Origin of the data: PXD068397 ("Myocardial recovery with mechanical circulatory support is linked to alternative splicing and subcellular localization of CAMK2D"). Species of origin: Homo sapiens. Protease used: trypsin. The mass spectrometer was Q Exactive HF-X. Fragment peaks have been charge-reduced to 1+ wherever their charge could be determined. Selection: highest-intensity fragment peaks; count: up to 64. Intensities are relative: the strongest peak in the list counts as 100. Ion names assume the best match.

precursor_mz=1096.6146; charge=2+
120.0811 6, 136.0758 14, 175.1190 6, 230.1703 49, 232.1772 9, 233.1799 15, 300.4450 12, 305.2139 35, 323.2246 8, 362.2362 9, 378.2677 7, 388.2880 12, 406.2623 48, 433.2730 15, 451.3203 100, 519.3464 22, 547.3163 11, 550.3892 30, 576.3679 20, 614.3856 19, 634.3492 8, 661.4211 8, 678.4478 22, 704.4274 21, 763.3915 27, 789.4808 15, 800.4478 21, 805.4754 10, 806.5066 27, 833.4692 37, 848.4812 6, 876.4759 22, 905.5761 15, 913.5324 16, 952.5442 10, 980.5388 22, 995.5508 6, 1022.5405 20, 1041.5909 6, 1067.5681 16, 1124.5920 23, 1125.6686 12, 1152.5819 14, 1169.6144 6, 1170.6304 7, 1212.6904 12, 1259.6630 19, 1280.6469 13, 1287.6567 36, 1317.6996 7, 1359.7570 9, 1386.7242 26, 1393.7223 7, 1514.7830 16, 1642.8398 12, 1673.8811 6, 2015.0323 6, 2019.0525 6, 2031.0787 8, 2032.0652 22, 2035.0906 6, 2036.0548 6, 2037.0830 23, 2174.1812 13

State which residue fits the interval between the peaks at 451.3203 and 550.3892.
The spacing of 99.0689 matches valine (V), whose residue mass is 99.0684.

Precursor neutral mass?
Using (m/z − 1.00728) × 2, the mass is 2191.215 Da.

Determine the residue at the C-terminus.
K (lysine).

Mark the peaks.
| m/z | ion |
|---|---|
| 451.3203 | y1 +K[+304.2071] |
| 550.3892 | y2 +V |
| 678.4478 | y3 +Q |
| 806.5066 | y4 +Q |
| 905.5761 | y5 +V |
| 1125.6686 | y7 +GY |
| 1212.6904 | y8 +S |
| 1359.7570 | y9 +F |
| 1673.8811 | y12 +GQE |
| 406.2623 | b1 +[+304.2071]-T |
| 519.3464 | b2 +L |
| 576.3679 | b3 +G |
| 704.4274 | b4 +Q |
| 833.4692 | b5 +E |
| 980.5388 | b6 +F |
| 1067.5681 | b7 +S |
| 1124.5920 | b8 +G |
| 1287.6567 | b9 +Y |
| 1386.7242 | b10 +V |
| 1514.7830 | b11 +Q |
| 1642.8398 | b12 +Q |
| 661.4211 | y3-NH3 |
| 789.4808 | y4-NH3 |
| 378.2677 | a1 |
| 805.4754 | a5 |
| 952.5442 | a6 |
| 1259.6630 | a9 |
| 120.0811 | imm(F) |
| 136.0758 | imm(Y) |
| 305.2139 | whole tag |

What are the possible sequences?
  [+304.2071]-TLGQEFSGYVQQVK[+304.2071], probability 99%

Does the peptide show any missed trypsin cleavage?
It has none.